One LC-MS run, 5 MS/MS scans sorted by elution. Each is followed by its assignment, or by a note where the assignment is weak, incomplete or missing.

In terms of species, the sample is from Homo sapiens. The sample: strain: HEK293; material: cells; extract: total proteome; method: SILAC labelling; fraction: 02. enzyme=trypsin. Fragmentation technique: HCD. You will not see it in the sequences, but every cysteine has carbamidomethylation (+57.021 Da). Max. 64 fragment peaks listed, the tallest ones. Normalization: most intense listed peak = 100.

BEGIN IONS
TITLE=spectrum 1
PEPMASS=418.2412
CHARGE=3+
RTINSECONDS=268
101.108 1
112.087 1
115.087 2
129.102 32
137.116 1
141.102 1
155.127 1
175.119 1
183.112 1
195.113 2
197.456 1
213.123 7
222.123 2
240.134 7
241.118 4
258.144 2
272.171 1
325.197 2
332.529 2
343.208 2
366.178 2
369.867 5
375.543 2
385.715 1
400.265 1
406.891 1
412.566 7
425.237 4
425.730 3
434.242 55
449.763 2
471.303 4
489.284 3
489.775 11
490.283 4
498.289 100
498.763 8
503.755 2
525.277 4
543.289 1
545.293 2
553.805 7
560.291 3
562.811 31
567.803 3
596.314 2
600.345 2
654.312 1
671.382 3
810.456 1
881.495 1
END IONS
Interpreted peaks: 101.108 a1, 112.087 immonium R-NH3, 129.102 y1-H2O, 240.134 b2-H2O, 241.118 b2-NH3, 258.144 b2, 325.197 int(PAR), 332.529 y9^3, 375.543 y10^3, 400.265 y3, 412.566 parent-NH3^3, 449.763 y8^2, 471.303 y4, 489.284 y9-H2O^2, 489.775 y9-NH3^2, 498.289 y9^2, 525.277 int(PARAE), 545.293 b10-NH3^2, 553.805 b10^2, 562.811 y10^2, 596.314 int(PARAEA), 600.345 y5, 671.382 y6, 810.456 y7-NH3, 881.495 y8-NH3
Candidates:
  KEPARAEAPRK: 0.99
Measured neutral mass: 1251.702 Da

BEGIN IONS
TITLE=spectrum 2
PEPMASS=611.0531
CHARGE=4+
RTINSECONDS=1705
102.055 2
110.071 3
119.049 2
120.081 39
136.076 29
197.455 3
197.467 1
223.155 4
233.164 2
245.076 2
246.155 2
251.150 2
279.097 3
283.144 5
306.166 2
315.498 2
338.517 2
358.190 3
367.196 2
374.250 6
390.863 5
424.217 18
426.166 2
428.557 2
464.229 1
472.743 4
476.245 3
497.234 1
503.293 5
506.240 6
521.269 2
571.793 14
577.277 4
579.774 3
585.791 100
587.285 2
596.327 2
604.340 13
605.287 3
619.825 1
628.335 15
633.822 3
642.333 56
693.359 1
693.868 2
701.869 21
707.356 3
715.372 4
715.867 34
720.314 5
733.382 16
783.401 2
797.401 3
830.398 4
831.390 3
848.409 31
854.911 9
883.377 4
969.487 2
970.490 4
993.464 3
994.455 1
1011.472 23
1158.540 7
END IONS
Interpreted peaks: 102.055 immonium E, 110.071 immonium H, 120.081 immonium F, 136.076 immonium Y, 245.076 int(DE), 279.097 int(YD), 283.144 b8^3, 315.498 b9^3, 358.190 b6-H2O^2, 367.196 b6^2, 374.250 y3, 390.863 b11^3, 424.217 b8^2, 426.166 int(FYD), 428.557 b12^3, 464.229 b9-NH3^2, 472.743 b9^2, 497.234 y8-H2O^2, 503.293 y4, 506.240 y8^2, 521.269 b10^2, 577.277 b11-NH3^2, 579.774 y9^2, 585.791 b11^2, 596.327 b5, 604.340 y5, 633.822 b12-NH3^2, 642.333 b12^2, 707.356 b13-NH3^2, 715.372 b6-H2O, 715.867 b13^2, 733.382 b6, 797.401 b14^2, 830.398 b8-NH3, 831.390 y7-NH3, 848.409 y7, 854.911 b15^2, 993.464 y8-H2O, 994.455 y8-NH3, 1011.472 y8, 1158.540 y9
Candidates:
  GRRPEHGGPPELFYDETEARK: 0.99
Measured neutral mass: 2440.183 Da

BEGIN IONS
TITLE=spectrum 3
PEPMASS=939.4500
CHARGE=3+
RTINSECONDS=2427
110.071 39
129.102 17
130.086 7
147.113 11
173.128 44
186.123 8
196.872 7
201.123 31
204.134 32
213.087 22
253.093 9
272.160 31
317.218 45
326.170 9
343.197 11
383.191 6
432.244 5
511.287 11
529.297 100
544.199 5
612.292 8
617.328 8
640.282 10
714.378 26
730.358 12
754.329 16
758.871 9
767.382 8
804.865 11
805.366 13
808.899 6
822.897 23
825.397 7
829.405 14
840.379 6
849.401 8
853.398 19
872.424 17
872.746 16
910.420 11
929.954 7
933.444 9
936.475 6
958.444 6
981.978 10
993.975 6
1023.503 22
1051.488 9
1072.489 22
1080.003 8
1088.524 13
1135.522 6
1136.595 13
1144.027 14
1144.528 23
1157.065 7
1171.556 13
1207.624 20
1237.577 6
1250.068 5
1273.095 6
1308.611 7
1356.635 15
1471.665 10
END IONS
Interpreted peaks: 110.071 immonium H, 129.102 y1-H2O, 130.086 y1-NH3, 147.113 y1, 173.128 a2, 186.123 y2-H2O, 201.123 b2, 204.134 y2, 213.087 int(PD), 253.093 int(HD), 272.160 b3, 317.218 y3, 326.170 int(PDL), 343.197 b4, 383.191 int(PDLG), 432.244 y4, 511.287 y5-H2O, 529.297 y5, 612.292 a6, 640.282 b6, 714.378 y7, 730.358 b14^2, 754.329 b7, 758.871 b15^2, 804.865 y15^2, 805.366 y15^2 13C, 822.897 b16^2, 825.397 a8, 829.405 y8, 840.379 y16^2, 853.398 b8, 872.424 b17^2, 910.420 b9, 933.444 parent-NH3^3, 958.444 y9, 981.978 y19^2, 993.975 b19^2, 1023.503 b10, 1051.488 b20^2, 1072.489 y10, 1080.003 b21^2, 1088.524 y21^2, 1135.522 b22-NH3^2, 1136.595 b11, 1144.027 b22^2, 1144.528 b22^2 13C, 1157.065 y22^2, 1171.556 y11, 1207.624 b12, 1250.068 b24^2, 1356.635 y13, 1471.665 y14
Candidates:
  SIAACHNVGLLAHDGQVNEDGQPDLGK with an M+1 precursor: 0.90
Measured neutral mass: 2815.328 Da (M+1 peak)

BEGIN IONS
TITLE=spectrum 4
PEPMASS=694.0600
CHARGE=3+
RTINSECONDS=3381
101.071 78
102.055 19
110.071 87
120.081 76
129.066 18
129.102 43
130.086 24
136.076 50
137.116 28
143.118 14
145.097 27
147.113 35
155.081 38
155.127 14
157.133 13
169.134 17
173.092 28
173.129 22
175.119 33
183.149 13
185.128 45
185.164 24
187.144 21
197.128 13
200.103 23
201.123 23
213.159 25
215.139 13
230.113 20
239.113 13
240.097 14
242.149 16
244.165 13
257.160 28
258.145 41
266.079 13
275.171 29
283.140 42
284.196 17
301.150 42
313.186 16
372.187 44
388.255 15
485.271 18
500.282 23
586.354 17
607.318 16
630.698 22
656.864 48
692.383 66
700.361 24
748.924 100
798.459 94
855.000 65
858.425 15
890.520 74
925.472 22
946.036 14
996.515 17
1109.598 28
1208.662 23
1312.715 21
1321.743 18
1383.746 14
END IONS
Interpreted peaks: 101.071 immonium Q, 102.055 immonium E, 129.102 y1-H2O, 130.086 y1-NH3, 145.097 a2, 147.113 y1, 155.081 b2-H2O, 157.133 int(AL-CO), 173.092 b2, 185.128 int(AL), 185.164 int(LV-CO), 200.103 int(QA), 213.159 int(LV), 230.113 int(TQ), 242.149 int(QI), 257.160 y2-H2O, 258.145 y2-NH3, 275.171 y2, 283.140 b3-H2O, 284.196 int(ALV), 301.150 b3, 313.186 int(QAL), 372.187 b4, 388.255 y3, 485.271 b5, 500.282 int(TREL), 656.864 y11^2, 692.383 y12^2, 748.924 y13^2, 798.459 y14^2, 855.000 y15^2, 890.520 y16^2, 946.036 y17-NH3^2, 1312.715 y11, 1383.746 y12
Candidates:
  ATQALVLAPTRELAQ(+0.98)QIQK: 0.55
  ATQALVLAPTRELAQQ(+0.98)IQK: 0.40
Measured neutral mass: 2079.158 Da

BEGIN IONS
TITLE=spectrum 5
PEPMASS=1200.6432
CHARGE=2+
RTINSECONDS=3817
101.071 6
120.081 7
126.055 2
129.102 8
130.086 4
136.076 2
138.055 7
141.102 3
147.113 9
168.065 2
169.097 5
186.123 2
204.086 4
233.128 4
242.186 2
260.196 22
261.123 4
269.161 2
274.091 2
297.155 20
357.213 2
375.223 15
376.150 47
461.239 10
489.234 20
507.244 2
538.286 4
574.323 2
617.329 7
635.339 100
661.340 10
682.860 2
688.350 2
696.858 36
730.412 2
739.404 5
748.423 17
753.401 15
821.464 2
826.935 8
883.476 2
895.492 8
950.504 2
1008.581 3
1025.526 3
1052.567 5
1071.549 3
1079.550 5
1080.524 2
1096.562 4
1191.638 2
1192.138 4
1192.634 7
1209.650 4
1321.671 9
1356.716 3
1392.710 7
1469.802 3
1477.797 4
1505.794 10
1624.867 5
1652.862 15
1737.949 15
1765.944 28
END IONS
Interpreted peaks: 101.071 immonium Q, 120.081 immonium F, 129.102 y1-H2O, 130.086 y1-NH3, 136.076 immonium Y, 141.102 a2, 147.113 y1, 169.097 b2, 233.128 int(PY-CO), 242.186 y2-H2O, 260.196 y2, 261.123 int(PY), 269.161 a3, 297.155 b3, 357.213 y3-H2O, 375.223 y3, 376.150 int(PYD), 461.239 int(EALF), 489.234 int(LPYD), 538.286 y4, 617.329 y5-H2O, 635.339 y5, 661.340 b12^2, 688.350 b13-NH3^2, 696.858 b13^2, 730.412 y6-H2O, 748.423 y6, 753.401 b14^2, 821.464 b8, 826.935 b15^2, 883.476 b16^2, 895.492 y7, 950.504 b9, 1008.581 y8, 1052.567 y18^2, 1079.550 b10, 1191.638 parent-H2O^2, 1192.138 parent-NH3^2, 1192.634 b11, 1321.671 b12, 1392.710 b13, 1477.797 a14, 1505.794 b14, 1624.867 a15, 1652.862 b15, 1737.949 a16, 1765.944 b16
Candidates:
  PAQPALSREELEALFLPYDLK: 0.99
Measured neutral mass: 2399.272 Da